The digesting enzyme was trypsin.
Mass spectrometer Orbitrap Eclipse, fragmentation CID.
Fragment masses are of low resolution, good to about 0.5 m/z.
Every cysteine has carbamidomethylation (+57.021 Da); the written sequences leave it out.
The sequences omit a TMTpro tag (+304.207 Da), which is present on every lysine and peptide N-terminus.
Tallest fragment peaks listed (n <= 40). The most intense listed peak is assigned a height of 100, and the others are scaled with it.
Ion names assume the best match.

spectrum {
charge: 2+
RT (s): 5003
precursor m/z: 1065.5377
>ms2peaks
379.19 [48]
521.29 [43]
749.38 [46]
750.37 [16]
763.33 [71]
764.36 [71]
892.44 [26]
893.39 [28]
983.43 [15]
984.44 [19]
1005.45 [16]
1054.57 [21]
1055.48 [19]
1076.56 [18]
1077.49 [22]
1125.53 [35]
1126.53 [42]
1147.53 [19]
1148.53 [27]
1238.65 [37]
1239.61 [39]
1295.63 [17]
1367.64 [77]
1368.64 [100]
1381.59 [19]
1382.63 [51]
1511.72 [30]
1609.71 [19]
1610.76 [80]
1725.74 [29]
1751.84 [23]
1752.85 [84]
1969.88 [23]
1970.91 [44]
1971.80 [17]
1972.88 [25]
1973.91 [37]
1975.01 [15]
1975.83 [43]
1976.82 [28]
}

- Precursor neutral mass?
  Computed: 2129.061 Da. Method: (m/z − 1.00728) × 2.

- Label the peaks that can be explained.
  379.19 [y3]; 763.33 [y7]; 892.44 [y8]; 1005.45 [y9]; 1076.56 [y10]; 1147.53 [y11]; 1381.59 [y13]; 1609.71 [y15]; 521.29 [b2]; 749.38 [b4]; 983.43 [b6]; 1054.57 [b7]; 1125.53 [b8]; 1238.65 [b9]; 1367.64 [b10]; 1751.84 [b14]; 750.37 [b4 iso1]

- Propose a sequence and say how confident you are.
  TDVESFAALEPTADGFR
Probability: 0.99

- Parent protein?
  Catalase-peroxidase (katG, A0A291Q0V3), residues 577 to 593.

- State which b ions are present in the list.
  b2, b4, b6, b7, b8, b9, b10 and b14.

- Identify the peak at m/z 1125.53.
  m/z 1125.53 is identified as b8, representing the first 8 residues (TDVESFAA), charge 1+.

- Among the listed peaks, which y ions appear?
  y3, y7, y8, y9, y10, y11, y13 and y15.